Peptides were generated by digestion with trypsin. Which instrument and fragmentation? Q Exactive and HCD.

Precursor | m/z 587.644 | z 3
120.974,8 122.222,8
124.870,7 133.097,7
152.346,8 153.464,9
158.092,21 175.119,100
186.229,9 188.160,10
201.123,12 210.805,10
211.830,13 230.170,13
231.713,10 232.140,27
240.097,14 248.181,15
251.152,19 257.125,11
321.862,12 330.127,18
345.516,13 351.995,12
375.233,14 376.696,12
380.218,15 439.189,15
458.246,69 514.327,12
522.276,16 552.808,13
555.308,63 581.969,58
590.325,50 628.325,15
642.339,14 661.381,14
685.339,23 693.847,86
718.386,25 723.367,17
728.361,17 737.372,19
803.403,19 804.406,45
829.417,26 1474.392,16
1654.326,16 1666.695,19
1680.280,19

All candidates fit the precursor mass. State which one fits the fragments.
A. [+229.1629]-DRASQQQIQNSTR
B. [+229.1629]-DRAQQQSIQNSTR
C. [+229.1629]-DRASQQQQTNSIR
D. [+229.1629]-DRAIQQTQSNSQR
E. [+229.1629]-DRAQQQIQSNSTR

C. b and y ions that find a matching peak: 5 for A, 4 for B, 9 for C, 2 for D and 2 for E.

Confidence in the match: confident
Marked peaks: 158.092 y1-NH3, 175.119 y1, 201.123 int(SI), 230.170 intact tag, 251.152 b2^2+, 257.125 int(QQ), 375.233 y3, 458.246 b6^2+, 522.276 b7^2+, 555.308 b3-NH3, 581.969 p-NH3^3+, 590.325 y5, 628.325 b9-NH3^2+, 642.339 b4-NH3, 685.339 b10-NH3^2+, 693.847 b10^2+, 718.386 y6, 728.361 b11-H2O^2+, 737.372 b11^2+, 829.417 y7-NH3